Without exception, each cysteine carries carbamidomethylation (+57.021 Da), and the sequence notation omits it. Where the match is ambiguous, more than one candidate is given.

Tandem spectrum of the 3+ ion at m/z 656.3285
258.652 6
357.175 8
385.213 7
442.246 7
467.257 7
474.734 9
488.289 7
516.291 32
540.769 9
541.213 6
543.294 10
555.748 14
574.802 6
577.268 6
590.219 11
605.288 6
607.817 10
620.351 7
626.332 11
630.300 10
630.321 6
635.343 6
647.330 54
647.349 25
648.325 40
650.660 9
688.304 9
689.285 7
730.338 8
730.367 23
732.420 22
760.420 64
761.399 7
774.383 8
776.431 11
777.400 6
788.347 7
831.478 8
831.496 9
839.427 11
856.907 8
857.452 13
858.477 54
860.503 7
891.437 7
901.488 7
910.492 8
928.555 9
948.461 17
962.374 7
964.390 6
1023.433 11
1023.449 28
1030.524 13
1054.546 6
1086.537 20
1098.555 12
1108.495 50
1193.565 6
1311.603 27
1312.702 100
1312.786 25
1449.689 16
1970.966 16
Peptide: RVPYMLVCGDKEVESGK (99%)
Molecular formula: C84H139N23O27S2
Matched intensity: 33%
Backbone bonds with an ion: 8 of 16
Species: Escherichia coli
Neutral mass: 1965.964 Da
Order not shown by the fragments: R1-Y4, D10-K11, E12-V13, E14-K17
Annotation: 760.420 [b6] | 647.330 [b5] | 1108.495 [y10] | 648.325 [y6] | 516.291 [b4] | 732.420 [a6] | 948.461 [y9] | 630.300 [b5-NH3] | 474.734 [y9++] | 650.660 [precursor-NH3+++] | 774.383 [b13++] | 891.437 [y8] | 258.652 [b4++]

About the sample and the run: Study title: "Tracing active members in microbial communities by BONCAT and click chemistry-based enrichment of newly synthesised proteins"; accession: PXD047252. The study's record names Saccharomyces cerevisiae and Escherichia coli str. K-12 substr. W3110. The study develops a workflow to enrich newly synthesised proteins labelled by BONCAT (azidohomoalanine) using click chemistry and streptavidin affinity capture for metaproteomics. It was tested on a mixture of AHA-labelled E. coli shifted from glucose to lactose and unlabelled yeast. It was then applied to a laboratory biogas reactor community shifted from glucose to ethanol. Recorded for this sample: extract: newly synthesised protein eluate (amino acid-blocked streptavidin beads). Cleavage enzyme: trypsin. Measured on Bruker Daltonics timsTOF series.